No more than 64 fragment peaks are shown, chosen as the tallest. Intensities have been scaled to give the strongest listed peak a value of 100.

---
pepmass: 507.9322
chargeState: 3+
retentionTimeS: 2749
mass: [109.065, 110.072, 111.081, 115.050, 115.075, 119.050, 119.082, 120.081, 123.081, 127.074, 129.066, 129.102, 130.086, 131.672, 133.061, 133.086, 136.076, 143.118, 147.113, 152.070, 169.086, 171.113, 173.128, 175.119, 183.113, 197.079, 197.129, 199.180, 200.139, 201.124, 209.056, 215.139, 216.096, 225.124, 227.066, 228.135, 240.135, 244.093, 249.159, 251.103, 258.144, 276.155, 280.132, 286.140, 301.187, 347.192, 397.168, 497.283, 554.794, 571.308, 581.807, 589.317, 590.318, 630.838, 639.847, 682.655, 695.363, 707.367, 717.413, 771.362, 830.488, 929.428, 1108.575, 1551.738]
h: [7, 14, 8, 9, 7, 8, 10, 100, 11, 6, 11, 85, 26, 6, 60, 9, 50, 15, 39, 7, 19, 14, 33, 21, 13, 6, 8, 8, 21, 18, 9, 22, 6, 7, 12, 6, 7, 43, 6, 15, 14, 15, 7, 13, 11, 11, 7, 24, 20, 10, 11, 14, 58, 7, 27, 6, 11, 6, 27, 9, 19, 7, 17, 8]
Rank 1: DQVADYLKEIAEK
Probability correct: 0.99
Competing matches: none in contention
Formula: C67H108N16O24; Precursor mass error: +1.7 ppm; Explained intensity: 54%; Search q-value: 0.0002; Observed mass: 1520.775 Da
Peak labels: 129.102: y1-18, 130.086: y1-17, 136.076: immonium Y, 143.118: internal-VA-28, 147.113: y1, 171.113: internal-VA, 200.139: internal-QV-28, 216.096: a2, 227.066: b2-17, 228.135: internal-QV, 244.093: b2, 258.144: y2-18, 276.155: y2, 286.140: internal-VAD, 347.192: y3, 397.168: b4-17, 497.283: y8^2+, 554.794: y9^2+, 571.308: y5-18, 581.807: y10-17^2+, 589.317: y5, 590.318: y10^2+, 630.838: y11-18^2+, 639.847: y11^2+, 695.363: y12-17^2+, 717.413: y6, 830.488: y7, 1108.575: y9

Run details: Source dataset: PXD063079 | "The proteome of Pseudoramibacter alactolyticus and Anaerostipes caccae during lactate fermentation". Organisms in this study: Anaerostipes caccae and Pseudoramibacter alactolyticus. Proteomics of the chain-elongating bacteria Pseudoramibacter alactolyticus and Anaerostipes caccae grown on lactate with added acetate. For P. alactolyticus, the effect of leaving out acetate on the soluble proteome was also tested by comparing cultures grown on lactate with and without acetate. Conditions of this sample: material: cells; time: mid-exponential phase. The peptides come from proteins digested with trypsin. Note that the data were acquired on Q Exactive with HCD fragmentation.